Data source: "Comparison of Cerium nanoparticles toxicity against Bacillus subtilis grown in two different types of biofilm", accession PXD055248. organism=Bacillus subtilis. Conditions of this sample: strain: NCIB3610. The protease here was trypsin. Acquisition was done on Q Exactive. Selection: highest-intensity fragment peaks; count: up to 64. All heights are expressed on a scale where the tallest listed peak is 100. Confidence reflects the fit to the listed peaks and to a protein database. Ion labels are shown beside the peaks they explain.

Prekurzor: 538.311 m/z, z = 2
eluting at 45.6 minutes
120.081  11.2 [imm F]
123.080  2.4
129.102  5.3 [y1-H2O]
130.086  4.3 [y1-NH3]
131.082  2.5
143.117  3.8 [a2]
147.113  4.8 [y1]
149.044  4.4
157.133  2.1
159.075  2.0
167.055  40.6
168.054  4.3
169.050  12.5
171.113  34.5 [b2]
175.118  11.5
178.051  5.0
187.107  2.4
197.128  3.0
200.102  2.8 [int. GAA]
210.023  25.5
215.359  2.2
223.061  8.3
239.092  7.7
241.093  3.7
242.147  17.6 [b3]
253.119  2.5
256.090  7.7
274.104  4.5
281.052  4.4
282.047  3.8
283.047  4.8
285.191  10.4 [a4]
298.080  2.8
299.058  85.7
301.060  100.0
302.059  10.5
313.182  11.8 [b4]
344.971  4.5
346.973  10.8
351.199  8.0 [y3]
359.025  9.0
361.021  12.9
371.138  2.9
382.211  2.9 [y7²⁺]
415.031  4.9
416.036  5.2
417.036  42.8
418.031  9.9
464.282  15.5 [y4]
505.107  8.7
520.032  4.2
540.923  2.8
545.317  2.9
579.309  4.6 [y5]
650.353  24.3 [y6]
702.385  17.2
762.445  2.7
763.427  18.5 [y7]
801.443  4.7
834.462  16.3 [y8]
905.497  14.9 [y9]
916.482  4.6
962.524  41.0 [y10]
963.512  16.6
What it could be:
1. IGAALADLGFK (0.99)
Elemental formula: C50H82N12O14; Calculated mass: 1074.6073 Da; Bonds covered: 9 of 10; Precursor neutral mass: 1074.607 Da; Residues the ladder does not order: G9-F10